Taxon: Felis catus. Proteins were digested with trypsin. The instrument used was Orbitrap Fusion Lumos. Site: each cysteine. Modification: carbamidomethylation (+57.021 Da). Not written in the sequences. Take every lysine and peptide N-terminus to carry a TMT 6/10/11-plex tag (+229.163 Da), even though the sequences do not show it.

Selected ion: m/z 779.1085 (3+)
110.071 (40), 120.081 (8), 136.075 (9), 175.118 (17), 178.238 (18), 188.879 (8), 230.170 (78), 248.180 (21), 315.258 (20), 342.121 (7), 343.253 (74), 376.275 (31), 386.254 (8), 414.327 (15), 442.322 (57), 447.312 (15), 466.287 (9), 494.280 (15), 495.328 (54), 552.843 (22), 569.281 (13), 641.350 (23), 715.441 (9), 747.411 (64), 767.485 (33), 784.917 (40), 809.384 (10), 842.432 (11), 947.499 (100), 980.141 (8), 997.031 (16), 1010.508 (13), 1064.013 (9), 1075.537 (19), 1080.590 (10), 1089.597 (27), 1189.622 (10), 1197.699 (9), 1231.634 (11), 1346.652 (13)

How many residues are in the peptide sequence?
Its length is 15 residues.

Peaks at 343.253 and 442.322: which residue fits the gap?
The match is valine (V): gap 99.069, residue mass 99.068.

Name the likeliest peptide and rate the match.
LVPLDYGEDDKNAAK
ID confidence: very high, 99%
Close rivals: none

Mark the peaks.
immonium Y 136.075 | intact tag 230.170 | a1 315.258 | b1 343.253 | y1 376.275 | a2 414.327 | b2 442.322 | y2 447.312 | y5++ 495.328 | y6++ 552.843 | b5 767.485 | y10++ 784.917 | y11++ 842.432 | y13++ 947.499 | y14++ 997.031 | b9 1231.634

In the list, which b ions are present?
b1, b2, b5 and b9.

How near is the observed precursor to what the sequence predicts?
Calculated m/z: 779.1086; error: -0.1 ppm.